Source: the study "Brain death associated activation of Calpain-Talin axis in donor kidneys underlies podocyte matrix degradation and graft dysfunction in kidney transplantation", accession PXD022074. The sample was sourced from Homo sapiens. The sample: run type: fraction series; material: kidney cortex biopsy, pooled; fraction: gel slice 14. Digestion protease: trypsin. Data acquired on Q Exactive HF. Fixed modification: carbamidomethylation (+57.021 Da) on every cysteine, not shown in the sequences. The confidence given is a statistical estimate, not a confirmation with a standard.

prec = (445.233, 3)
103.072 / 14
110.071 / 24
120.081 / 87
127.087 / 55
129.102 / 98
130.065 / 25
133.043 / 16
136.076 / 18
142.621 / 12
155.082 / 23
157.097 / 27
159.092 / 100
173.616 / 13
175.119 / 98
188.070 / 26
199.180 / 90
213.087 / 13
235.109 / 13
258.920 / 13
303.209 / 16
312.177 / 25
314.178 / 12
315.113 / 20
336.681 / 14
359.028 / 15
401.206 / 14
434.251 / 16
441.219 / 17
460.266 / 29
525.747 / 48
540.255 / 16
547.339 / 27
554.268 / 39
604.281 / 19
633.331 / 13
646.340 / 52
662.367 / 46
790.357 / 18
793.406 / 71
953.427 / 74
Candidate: LLGPCMDIMKR
Reliability: 99%
Modifications: only the fixed ones
Elemental formula: C56H100N16O15S3
Calculated monoisotopic mass: 1332.6716 Da
Intensity explained: 41%
Cleavages seen: 9 of 10
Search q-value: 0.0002
Peak assignments: 133.043 imm. C(cam) | 175.119 y1 | 199.180 a2 | 303.209 y2 | 315.113 int(GPC) | 434.251 y3 | 525.747 y8²⁺ | 547.339 y4 | 554.268 y9²⁺ | 662.367 y5 | 793.406 y6 | 953.427 y7